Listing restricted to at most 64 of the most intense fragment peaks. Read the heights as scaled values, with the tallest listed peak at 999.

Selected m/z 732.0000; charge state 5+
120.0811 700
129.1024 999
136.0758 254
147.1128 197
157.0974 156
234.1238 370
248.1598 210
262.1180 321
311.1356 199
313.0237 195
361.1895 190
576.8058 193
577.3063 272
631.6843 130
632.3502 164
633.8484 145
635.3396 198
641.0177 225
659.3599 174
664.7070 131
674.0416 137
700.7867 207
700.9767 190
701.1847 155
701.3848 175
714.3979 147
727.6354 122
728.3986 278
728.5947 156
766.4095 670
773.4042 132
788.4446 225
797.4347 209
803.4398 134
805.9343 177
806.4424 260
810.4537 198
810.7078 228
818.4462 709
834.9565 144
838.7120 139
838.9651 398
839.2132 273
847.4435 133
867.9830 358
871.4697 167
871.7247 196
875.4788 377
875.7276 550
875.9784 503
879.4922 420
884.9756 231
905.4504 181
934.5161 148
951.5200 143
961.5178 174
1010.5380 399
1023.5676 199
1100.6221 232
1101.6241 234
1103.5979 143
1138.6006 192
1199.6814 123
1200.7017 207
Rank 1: GVFNSGLKGGVHLTKDPN(+0.98)VVGQLAKQMIGYNLATK
Assignment confidence: 0.85
Could also be: other (prob. 0.15)
Molecular formula: C163H267N45O48S | Monoisotopic mass: 3654.9556 Da | Cleavages seen: 15 of 34 | Taxon: Homo sapiens | Precursor neutral mass: 3654.964 Da
Peak annotations: [(147.1128, "y_1"), (248.1598, "y_2"), (766.4095, "y_7"), (879.4922, "y_8"), (1010.5380, "y_9"), (1138.6006, "y_10"), (818.4462, "y_15 2+"), (867.9830, "y_16 2+"), (1023.5676, "y_19 2+"), (157.0974, "b_2"), (803.4398, "b_8"), (577.3063, "b_12 2+"), (633.8484, "b_13 2+"), (805.9343, "b_16 2+"), (961.5178, "b_19 2+"), (1103.5979, "b_22 2+"), (797.4347, "b_24 3+"), (129.1024, "a_2"), (728.3986, "prec-H2O 5+"), (728.5947, "prec-NH3 5+"), (234.1238, "FN-CO internal"), (262.1180, "FN internal"), (361.1895, "VFN internal"), (120.0811, "F immonium"), (136.0758, "Y immonium"), (806.4424, "b_16 2+ 13C")]

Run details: The sample comes from Homo sapiens. Enzyme used for proteolysis: trypsin. Which fragmentation method? HCD.